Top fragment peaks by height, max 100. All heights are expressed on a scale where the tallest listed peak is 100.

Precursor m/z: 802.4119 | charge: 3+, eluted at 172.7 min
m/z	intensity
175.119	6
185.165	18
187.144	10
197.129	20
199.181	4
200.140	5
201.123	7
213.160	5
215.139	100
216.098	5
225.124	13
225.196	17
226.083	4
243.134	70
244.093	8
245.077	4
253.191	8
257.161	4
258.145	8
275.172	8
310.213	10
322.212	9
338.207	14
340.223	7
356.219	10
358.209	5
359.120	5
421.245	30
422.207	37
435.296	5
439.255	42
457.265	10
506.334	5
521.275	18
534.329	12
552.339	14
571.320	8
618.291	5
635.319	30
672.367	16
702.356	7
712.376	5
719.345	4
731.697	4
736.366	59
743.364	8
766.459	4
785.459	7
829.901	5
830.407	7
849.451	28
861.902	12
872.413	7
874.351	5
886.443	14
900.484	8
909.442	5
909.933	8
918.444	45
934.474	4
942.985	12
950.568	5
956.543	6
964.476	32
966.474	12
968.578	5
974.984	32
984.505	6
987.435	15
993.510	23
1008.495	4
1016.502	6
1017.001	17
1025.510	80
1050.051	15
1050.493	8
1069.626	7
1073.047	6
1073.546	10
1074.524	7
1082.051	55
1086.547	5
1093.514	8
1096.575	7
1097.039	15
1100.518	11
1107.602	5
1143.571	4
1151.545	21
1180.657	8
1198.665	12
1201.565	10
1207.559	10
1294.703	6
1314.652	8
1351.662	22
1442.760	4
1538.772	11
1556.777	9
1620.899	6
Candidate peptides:
- ELLTIIRETENEDLTNVM(ox)QK, 99%
Molecular formula: C101H173N27O38S
Precursor mass error: -0.7 ppm
Explained intensity: 73%
Source protein: GH01576p (msk, Q86NK4)
Location: 547-566
Measured neutral mass: 2404.214 Da
Stretches of unproven order: E1-L2, R7-E8, Q19-K20
Matched peaks: 215.14 a2+, 216.10 int TN, 225.12 b2-H2O+, 226.08 int EN-H2O, 243.13 b2+, 244.09 int EN, 245.08 int ED, 257.16 y2-H2O+, 258.15 y2-NH3+, 275.17 y2+, 338.21 b3-H2O+, 356.22 b3+, 358.21 y3-CH4SO+, 359.12 int NED, 422.21 y3+, 439.26 b4-H2O+, 457.27 b4+, 521.28 y4+, 552.34 b5-H2O+, 571.32 y5-CH4SO+, 618.29 y5-NH3+, 635.32 y5+, 672.37 y6-CH4SO+, 712.38 b12-H2O++, 719.35 y6-NH3+, 736.37 y6+, 829.90 y14-CH4SO++, 830.41 y14-CH4SO++ M+1, 849.45 y7+, 861.90 y14++, 886.44 y15-CH4SO++, 900.48 y8-CH4SO+, 909.44 y15-H2O++, 909.93 y15-NH3++, 918.44 y15++, 934.47 b16-NH3++, 942.99 b16++, 950.57 b8-H2O+, 964.48 y8+, 966.47 y16-NH3++, 968.58 b8+, 974.98 y16++, 993.51 y17-CH4SO++, 1016.50 y17-H2O++, 1017.00 y17-NH3++, 1025.51 y17++, 1050.05 y18-CH4SO++, 1069.63 b9+, 1073.05 y18-H2O++, 1073.55 y18-NH3++, 1082.05 y18++, 1093.51 y9+, 1143.57 y10-CH4SO+, 1180.66 b10-H2O+, 1198.67 b10+, 1207.56 y10+, 1294.70 b11-H2O+, 1538.77 b13-H2O+, 1556.78 b13+

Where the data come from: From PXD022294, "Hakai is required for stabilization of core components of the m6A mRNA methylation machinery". The sample analysed here came from Drosophila melanogaster. The sample: strain: S2R+; material: cells; genotype: control knockdown (lacZ dsRNA). Protease for the digest: trypsin. Run on Q Exactive Plus, fragmented with HCD.